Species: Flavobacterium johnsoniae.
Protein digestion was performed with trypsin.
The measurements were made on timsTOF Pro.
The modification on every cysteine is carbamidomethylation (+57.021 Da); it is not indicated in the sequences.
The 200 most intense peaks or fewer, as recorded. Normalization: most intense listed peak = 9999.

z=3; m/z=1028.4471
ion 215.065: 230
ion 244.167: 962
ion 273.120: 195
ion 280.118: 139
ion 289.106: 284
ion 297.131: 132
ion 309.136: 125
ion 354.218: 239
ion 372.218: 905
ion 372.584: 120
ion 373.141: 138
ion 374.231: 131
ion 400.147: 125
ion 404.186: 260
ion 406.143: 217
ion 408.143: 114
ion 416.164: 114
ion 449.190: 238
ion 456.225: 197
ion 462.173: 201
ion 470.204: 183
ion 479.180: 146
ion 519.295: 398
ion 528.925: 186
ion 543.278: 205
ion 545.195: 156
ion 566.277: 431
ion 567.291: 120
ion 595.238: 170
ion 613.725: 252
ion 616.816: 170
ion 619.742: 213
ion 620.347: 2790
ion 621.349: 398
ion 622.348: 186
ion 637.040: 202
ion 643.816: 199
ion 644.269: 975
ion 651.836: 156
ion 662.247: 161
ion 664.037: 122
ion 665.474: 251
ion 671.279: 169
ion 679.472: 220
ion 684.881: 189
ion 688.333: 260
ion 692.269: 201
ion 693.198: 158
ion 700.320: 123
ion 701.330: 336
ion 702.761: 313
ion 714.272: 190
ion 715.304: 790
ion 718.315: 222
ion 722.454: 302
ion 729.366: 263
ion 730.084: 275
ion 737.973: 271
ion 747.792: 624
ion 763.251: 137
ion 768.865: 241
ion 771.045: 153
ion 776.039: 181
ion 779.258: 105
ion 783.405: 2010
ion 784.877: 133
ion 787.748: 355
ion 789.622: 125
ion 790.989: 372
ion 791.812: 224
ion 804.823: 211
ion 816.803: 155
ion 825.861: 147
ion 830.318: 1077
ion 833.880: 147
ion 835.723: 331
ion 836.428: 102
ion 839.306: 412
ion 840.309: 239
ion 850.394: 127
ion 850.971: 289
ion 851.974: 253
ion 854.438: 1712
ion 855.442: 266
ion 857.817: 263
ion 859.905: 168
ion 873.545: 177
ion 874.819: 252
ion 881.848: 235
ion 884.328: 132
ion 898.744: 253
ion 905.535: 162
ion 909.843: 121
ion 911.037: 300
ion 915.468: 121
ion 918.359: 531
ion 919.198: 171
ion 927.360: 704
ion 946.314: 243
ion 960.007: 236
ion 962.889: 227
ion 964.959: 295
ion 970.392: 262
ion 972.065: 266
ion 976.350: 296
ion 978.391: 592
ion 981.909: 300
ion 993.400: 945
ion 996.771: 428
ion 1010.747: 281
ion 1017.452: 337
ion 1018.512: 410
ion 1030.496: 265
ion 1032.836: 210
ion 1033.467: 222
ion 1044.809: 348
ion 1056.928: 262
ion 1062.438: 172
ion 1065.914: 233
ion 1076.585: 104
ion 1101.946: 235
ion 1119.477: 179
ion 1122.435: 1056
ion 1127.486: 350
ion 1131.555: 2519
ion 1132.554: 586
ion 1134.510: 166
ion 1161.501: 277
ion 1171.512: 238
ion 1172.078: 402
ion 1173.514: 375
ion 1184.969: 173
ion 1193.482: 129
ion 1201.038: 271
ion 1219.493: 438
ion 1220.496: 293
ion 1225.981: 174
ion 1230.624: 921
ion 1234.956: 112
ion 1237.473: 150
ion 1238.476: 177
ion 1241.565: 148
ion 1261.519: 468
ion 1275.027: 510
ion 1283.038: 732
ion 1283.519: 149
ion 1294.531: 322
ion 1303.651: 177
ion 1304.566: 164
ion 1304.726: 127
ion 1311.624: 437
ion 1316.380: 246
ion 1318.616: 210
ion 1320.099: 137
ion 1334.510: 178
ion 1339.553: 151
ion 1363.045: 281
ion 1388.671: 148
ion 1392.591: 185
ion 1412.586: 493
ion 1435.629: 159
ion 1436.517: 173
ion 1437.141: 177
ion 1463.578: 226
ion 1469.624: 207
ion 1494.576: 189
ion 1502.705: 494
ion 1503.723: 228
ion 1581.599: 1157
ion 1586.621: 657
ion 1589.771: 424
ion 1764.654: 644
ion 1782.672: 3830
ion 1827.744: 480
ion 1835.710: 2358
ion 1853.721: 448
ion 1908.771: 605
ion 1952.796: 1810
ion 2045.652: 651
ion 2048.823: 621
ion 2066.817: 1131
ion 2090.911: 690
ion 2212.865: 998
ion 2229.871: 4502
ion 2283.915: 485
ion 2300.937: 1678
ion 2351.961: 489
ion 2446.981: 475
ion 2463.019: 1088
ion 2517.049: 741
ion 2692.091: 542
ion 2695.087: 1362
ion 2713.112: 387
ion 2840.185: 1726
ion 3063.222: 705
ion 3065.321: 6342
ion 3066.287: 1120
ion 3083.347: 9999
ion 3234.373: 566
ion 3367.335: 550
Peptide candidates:
- HDYEVADYEDEQSNSAVNYAYTFQPK	99%
Modifications: none
Monoisotopic mass: 3082.3105 Da
Error: +2.9 ppm
Bonds covered: 21 of 25
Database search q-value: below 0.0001
Observed mass: 3082.319 Da
Residues whose order the peaks leave open: H1-Y3, E11-Q12, P25-K26
Labelled peaks: y2 +PK at 244.17, y3 +Q at 372.22, y4 +F at 519.30, y5 +T at 620.35, y6 +Y at 783.41, y7 +A at 854.44, y9 +NY at 1131.56, y9++ at 566.28, y10 +V at 1230.62, y12 +SA at 1388.67, y13 +N at 1502.71, y14 +S at 1589.77, y18 at 2090.91, y19++ +Y at 1127.49, b3 +HDY at 416.16, b4 +E at 545.20, b5 +V at 644.27, b6 +A at 715.30, b7 +D at 830.32, b8 +Y at 993.40, b9 +E at 1122.44, b10 +D at 1237.47, b12 +EQ at 1494.58, b12++ at 747.79, b13 +S at 1581.60, b15 +NS at 1782.67, b16 +A at 1853.72, b16++ at 927.36, b17 +V at 1952.80, b18 +N at 2066.82, b19 +Y at 2229.87, b20 +A at 2300.94, b22++ +YT at 1283.04, b24 +FQ at 2840.19, y7-H2O at 836.43, y15-H2O++ at 850.39, y20-NH3 at 2351.96, b14-H2O++ at 839.31, b15-H2O at 1764.65, b16-H2O at 1835.71, b16-H2O++ at 918.36, b18-H2O at 2048.82, b19-NH3 at 2212.87, b20-NH3 at 2283.92, b21-NH3 at 2446.98, b23-NH3 at 2695.09, int NSA at 273.12, int DYE at 408.14, int ADYE at 479.18, y5 13C at 621.35, y5 13C2 at 622.35, y7 13C at 855.44, y9 13C at 1132.55, b10 13C at 1238.48